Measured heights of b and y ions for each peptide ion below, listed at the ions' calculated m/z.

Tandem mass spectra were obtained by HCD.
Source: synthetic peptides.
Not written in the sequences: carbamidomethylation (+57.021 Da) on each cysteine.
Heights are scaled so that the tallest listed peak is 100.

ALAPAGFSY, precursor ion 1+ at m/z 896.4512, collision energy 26
185.128 ... 2 "b_2"
256.166 ... 4 "b_3"
269.113 ... 3 "y_2"
353.218 ... 4 "b_4"
424.255 ... 5 "b_5"
473.203 ... 2 "y_4"
481.277 ... 9 "b_6"
544.240 ... 1 "y_5"
628.345 ... 20 "b_7"
641.293 ... 100 "y_6"
712.330 ... 21 "y_7"
715.377 ... 6 "b_8"

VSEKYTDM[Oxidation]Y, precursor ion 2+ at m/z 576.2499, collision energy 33
182.081 ... 92 "y_1"
187.108 ... 72 "b_2"
316.150 ... 5 "b_3"
329.117 ... 56 "y_2"
412.195 ... 18 "b_7 2+"
444.144 ... 18 "y_3"
444.245 ... 19 "b_4"
485.713 ... 43 "b_8 2+"
545.191 ... 16 "y_4"
607.309 ... 36 "b_5"
708.356 ... 16 "b_6"
823.383 ... 100 "b_7"
836.349 ... 39 "y_6"
965.392 ... 41 "y_7"
970.419 ... 39 "b_8"
1052.424 ... 82 "y_8"

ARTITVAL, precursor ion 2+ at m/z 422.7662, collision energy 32
132.102 ... 80 "y_1"
203.139 ... 49 "y_2"
228.146 ... 4 "b_2"
272.166 ... 4 "b_5 2+"
329.193 ... 4 "b_3"
442.277 ... 7 "b_4"
516.339 ... 2 "y_5"
543.325 ... 65 "b_5"
642.393 ... 100 "b_6"
713.430 ... 59 "b_7"

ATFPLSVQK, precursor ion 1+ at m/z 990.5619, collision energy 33
147.113 ... 5 "y_1"
275.171 ... 23 "y_2"
320.160 ... 5 "b_3"
374.240 ... 22 "y_3"
417.213 ... 17 "b_4"
461.272 ... 56 "y_4"
530.297 ... 4 "b_5"
574.356 ... 4 "y_5"
617.329 ... 7 "b_6"
671.409 ... 100 "y_6"
716.398 ... 5 "b_7"
818.477 ... 21 "y_7"
919.525 ... 4 "y_8"

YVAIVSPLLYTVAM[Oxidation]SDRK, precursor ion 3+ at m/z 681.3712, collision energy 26
263.139 ... 35 "b_2"
303.214 ... 3 "y_2"
334.176 ... 22 "b_3"
447.260 ... 5 "b_4"
546.329 ... 2 "b_5"
705.376 ... 17 "y_12 2+"
723.345 ... 3 "y_6"
748.893 ... 32 "y_13 2+"
798.427 ... 51 "y_14 2+"
822.414 ... 2 "y_7"
854.969 ... 19 "y_15 2+"
890.487 ... 100 "y_16 2+"
923.461 ... 4 "y_8"
940.021 ... 4 "y_17 2+"
1086.525 ... 5 "y_9"
1199.609 ... 2 "y_10"
1409.746 ... 4 "y_12"
1496.778 ... 1 "y_13"

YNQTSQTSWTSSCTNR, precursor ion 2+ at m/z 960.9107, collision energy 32
175.119 ... 14 "y_1"
278.114 ... 36 "b_2"
289.162 ... 8 "y_2"
390.210 ... 12 "y_3"
406.172 ... 25 "b_3"
507.220 ... 9 "b_4"
550.240 ... 17 "y_4"
594.252 ... 4 "b_5"
637.272 ... 26 "y_5"
722.310 ... 4 "b_6"
724.304 ... 60 "y_6"
823.358 ... 4 "b_7"
825.352 ... 84 "y_7"
1011.431 ... 64 "y_8"
1098.463 ... 100 "y_9"
1199.511 ... 94 "y_10"
1327.570 ... 43 "y_11"
1414.602 ... 90 "y_12"
1515.649 ... 60 "y_13"
1643.708 ... 6 "y_14"

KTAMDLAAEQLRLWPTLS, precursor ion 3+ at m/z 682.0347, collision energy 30
106.050 ... 9 "y_1"
219.134 ... 31 "y_2"
230.150 ... 2 "b_2"
320.182 ... 3 "y_3"
366.191 ... 2 "b_7 2+"
401.710 ... 2 "b_8 2+"
417.234 ... 44 "y_4"
432.228 ... 2 "b_4"
466.231 ... 1 "b_9 2+"
547.254 ... 6 "b_5"
603.314 ... 5 "y_5"
660.339 ... 8 "b_6"
664.853 ... 17 "b_12 2+"
721.395 ... 43 "b_13 2+"
731.376 ... 10 "b_7"
749.425 ... 3 "y_13 2+"
802.413 ... 8 "b_8"
814.435 ... 100 "b_14 2+"
862.961 ... 5 "b_15 2+"
872.499 ... 3 "y_7"
913.485 ... 57 "b_16 2+"
931.455 ... 3 "b_9"
970.027 ... 4 "b_17 2+"
985.583 ... 1 "y_8"
1059.514 ... 2 "b_10"
1113.641 ... 1 "y_9"

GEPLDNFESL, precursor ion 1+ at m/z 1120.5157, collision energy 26
284.124 ... 2 "b_3"
348.177 ... 2 "y_3"
397.208 ... 2 "b_4"
495.245 ... 1 "y_4"
512.235 ... 3 "b_5"
626.278 ... 10 "b_6"
724.315 ... 3 "y_6"
773.346 ... 24 "b_7"
902.389 ... 23 "b_8"
934.452 ... 100 "y_8"
989.421 ... 13 "b_9"

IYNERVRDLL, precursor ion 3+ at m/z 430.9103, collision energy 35
132.102 ... 7 "y_1"
245.186 ... 2 "y_2"
386.245 ... 6 "y_6 2+"
450.767 ... 2 "y_7 2+"
507.788 ... 27 "y_8 2+"
516.314 ... 3 "y_4"
523.773 ... 5 "b_8 2+"
580.315 ... 2 "b_9 2+"
589.320 ... 100 "y_9 2+"
615.382 ... 4 "y_5"